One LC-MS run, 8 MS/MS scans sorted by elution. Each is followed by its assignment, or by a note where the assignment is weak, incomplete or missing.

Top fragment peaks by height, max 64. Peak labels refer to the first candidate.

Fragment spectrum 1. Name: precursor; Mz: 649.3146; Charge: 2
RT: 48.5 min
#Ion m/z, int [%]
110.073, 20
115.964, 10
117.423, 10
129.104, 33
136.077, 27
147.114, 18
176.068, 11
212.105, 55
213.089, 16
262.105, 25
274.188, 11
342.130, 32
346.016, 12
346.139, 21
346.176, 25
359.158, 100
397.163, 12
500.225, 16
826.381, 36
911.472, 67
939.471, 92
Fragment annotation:
- y2 +NE, 262.105
- y3 +P, 359.158
- b5, 500.225
- b8 +PTQ, 826.381
- b9 +L, 939.471
- y3-NH3, 342.130
- a9, 911.472
- internal PN, 212.105
Top hit: GNDGRPTQLPNE
How sure: strong, 90%
Chemical formula: C52H84N18O21 | Monoisotopic mass: 1296.6058 Da | Error: +6.8 ppm | Termini: one end was not made by the enzyme | Order not fixed by the main ion series: G1-R5, P6-Q8, N11-E12

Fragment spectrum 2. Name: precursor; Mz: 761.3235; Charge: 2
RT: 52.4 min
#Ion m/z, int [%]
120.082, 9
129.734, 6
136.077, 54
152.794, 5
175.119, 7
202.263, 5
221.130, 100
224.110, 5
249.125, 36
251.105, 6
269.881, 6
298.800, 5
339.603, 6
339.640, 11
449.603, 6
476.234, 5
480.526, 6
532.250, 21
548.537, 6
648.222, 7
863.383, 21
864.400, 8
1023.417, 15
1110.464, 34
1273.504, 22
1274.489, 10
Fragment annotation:
- y5, 532.250
- y8 +TTE, 863.383
- y9 +C[+57.0215], 1023.417
- y10 +S, 1110.464
- y11 +Y, 1273.504
- b2 +TF, 249.125
- a2, 221.130
- internal YS, 251.105
- immonium F, 120.082
- immonium Y, 136.077
Top hit: TFYSC[+57.0215]TTEGRQDG
How sure: strong, 90%
Chemical formula: C62H92N18O25S | Monoisotopic mass: 1520.6202 Da | Error: +8.1 ppm | Termini: one end was not made by the enzyme | Order not fixed by the main ion series: T1-F2, T6-E8, G9-G13

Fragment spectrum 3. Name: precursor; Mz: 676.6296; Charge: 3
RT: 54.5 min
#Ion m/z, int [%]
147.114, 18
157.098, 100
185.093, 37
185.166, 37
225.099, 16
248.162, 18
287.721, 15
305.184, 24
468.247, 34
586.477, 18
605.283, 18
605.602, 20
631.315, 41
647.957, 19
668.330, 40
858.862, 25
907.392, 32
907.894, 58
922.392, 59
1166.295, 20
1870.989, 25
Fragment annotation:
- y1 +K, 147.114
- y2 +T, 248.162
- y3 +G, 305.184
- y4 +Y, 468.247
- y5 +Y, 631.315
- y16²⁺, 922.392
- b2 +SP, 185.093
- a2, 157.098
- internal HS, 225.099
Top hit: SPPQDHSC[+57.0215]C[+57.0215]SGALYYGTK
How sure: strong, 90%
Chemical formula: C85H126N24O30S2 | Monoisotopic mass: 2026.8513 Da | Error: +7.7 ppm | Termini: one end was not made by the enzyme | Order not fixed by the main ion series: S1-P2, P3-L13

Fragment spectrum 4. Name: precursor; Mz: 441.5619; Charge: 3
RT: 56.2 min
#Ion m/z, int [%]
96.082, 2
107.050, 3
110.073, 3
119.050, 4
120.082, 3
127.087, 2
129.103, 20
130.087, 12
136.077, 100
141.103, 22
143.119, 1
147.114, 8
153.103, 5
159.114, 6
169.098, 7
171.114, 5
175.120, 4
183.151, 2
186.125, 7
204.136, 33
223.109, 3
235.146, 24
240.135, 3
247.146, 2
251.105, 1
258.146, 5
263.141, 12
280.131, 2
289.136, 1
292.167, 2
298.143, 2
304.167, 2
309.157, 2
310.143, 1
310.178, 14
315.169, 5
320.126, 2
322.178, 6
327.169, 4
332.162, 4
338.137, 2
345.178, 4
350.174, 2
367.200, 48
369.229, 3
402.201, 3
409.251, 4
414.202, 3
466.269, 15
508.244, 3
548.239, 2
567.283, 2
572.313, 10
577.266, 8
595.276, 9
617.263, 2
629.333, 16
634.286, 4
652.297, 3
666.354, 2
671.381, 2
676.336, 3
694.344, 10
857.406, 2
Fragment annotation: none made
Top hit: no peptide assigned

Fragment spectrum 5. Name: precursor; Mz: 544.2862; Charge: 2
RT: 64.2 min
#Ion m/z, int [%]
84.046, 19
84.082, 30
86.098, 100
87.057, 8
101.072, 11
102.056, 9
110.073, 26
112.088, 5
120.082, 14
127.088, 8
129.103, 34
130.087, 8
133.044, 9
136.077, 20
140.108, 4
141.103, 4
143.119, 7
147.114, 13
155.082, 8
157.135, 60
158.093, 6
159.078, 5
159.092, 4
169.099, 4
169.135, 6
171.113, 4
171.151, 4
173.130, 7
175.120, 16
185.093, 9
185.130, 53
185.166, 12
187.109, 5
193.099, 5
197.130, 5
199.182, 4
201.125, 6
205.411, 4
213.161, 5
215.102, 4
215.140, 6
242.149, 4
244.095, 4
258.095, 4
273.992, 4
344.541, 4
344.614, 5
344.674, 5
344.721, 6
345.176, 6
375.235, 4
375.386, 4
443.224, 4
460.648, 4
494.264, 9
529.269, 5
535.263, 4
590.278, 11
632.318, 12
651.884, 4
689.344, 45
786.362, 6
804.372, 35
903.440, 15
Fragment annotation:
- y3 +TRV, 375.235
- y5 +PC[+57.0215], 632.318
- y6 +G, 689.344
- y6²⁺, 345.176
- y7 +D, 804.372
- y8 +V, 903.440
- b2 +AL, 185.130
- y7-H2O, 786.362
- y8-H2O²⁺, 443.224
- a2, 157.135
- internal GP-CO, 127.088
- internal GP, 155.082
- internal LV-CO, 185.166
- internal VD-CO, 187.109
- internal LV, 213.161
- internal VD, 215.102
- immonium L/I, 86.098
- immonium R-NH3, 112.088
- immonium C(cam), 133.044
Top hit: ALVDGPC[+57.0215]TRV
How sure: very strong, 99%
Chemical formula: C45H78N14O15S | Monoisotopic mass: 1086.5492 Da | Error: +8.0 ppm | Termini: one end was not made by the enzyme | Order not fixed by the main ion series: A1-L2, P6-C7, T8-V10

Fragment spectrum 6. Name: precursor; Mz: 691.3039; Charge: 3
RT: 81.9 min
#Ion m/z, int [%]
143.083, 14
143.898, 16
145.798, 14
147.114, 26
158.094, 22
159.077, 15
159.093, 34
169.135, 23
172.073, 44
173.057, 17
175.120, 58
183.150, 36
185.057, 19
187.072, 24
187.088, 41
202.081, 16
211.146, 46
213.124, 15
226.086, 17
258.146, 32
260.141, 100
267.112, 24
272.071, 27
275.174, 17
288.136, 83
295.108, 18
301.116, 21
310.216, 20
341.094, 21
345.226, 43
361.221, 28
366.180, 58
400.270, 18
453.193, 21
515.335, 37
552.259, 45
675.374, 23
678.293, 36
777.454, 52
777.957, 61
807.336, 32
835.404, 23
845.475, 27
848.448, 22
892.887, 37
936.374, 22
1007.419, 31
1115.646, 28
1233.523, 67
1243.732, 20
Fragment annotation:
- y1 +K, 147.114
- y2 +Q, 275.174
- y5 +C[+57.0215]QD, 678.293
- y6 +E, 807.336
- y7 +E, 936.374
- y8 +A, 1007.419
- y10 +PE, 1233.523
- y14²⁺, 892.887
- b2 +TW, 288.136
- y2-NH3, 258.146
- y3-NH3²⁺, 187.088
- a2, 260.141
- internal VEH, 366.180
- internal EHW, 453.193
- internal WVEH, 552.259
- immonium W, 159.093
Top hit: TWVEHWPEAEEC[+57.0215]QDQK
How sure: very strong, 99%
Chemical formula: C90H126N24O31S | Monoisotopic mass: 2070.8742 Da | Error: +7.6 ppm | Termini: one end was not made by the enzyme | Order not fixed by the main ion series: T1-W2, V3-W6, P7-E8, C12-D14

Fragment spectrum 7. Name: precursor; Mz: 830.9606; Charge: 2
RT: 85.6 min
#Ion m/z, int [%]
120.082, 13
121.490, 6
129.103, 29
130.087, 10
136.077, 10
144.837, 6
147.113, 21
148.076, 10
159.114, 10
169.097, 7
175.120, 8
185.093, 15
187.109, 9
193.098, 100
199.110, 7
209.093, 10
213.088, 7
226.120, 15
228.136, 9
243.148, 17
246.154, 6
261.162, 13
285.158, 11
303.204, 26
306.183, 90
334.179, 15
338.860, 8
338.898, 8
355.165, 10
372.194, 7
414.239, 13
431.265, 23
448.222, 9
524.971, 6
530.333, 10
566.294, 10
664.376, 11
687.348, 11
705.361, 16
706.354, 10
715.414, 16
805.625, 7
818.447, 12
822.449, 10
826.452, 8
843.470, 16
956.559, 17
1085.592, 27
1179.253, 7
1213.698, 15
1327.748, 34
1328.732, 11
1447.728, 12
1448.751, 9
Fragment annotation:
- y1 +K, 147.113
- y3 +GV, 303.204
- y4 +Q, 431.265
- y5 +V, 530.333
- y7 +NA, 715.414
- y8 +Q, 843.470
- y9 +I, 956.559
- y10 +E, 1085.592
- y11 +K, 1213.698
- y12 +N, 1327.748
- y12²⁺, 664.376
- b2 +[+57.0215]-YI, 334.179
- b3 +N, 448.222
- b5 +KE, 705.361
- b6 +I, 818.447
- b9²⁺ +QNA, 566.294
- y1-H2O, 129.103
- y1-NH3, 130.087
- y4-NH3, 414.239
- y8-NH3, 826.452
- b5-H2O, 687.348
- a1, 193.098
- a2, 306.183
- precursor-NH3²⁺, 822.449
- internal IN, 228.136
- internal NK, 243.148
- internal NAV, 285.158
- immonium Y, 136.077
Top hit: [+57.0215]-YINKEIQNAVQGVK
How sure: moderate, 65%
Alternative assignments: other - very weak, 35%

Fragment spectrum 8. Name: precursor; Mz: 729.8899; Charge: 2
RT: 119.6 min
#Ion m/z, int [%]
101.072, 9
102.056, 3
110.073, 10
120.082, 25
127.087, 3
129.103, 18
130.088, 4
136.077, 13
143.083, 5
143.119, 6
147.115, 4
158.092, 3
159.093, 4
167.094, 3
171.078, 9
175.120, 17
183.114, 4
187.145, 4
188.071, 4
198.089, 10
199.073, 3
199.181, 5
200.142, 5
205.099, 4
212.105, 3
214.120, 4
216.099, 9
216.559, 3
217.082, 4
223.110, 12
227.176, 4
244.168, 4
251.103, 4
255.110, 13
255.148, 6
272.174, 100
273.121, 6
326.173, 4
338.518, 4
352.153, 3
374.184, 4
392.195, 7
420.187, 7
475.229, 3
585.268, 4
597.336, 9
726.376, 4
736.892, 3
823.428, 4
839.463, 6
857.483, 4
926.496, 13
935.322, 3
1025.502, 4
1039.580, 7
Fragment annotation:
- y1 +R, 175.120
- y2 +P, 272.174
- y5 +PLD, 597.336
- y6 +E, 726.376
- y7 +I, 839.463
- y8 +S, 926.496
- y9 +L, 1039.580
- b2 +[+57.0215]-GT, 216.099
- b3 +G, 273.121
- b4 +F, 420.187
- y1-NH3, 158.092
- y2-NH3, 255.148
- b2-H2O, 198.089
- b3-H2O, 255.110
- a4, 392.195
- internal GF, 205.099
- internal PLD, 326.173
- immonium E, 102.056
- immonium F, 120.082
Top hit: [+57.0215]-GTGFLSIEPLDPR
How sure: moderate, 70%
Alternative assignments: other - very weak, 30%

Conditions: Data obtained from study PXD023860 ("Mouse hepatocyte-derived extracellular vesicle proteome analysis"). Sampled organism(s): Mus musculus. Experimental condition: strain: AML12; material: extracellular vesicles from hepatocyte conditioned medium; genotype: wild type; medium: serum-free medium; time: 48 h conditioning; extract: ultracentrifugation EV pellet. Proteolysis: trypsin. Instrument used: Q Exactive.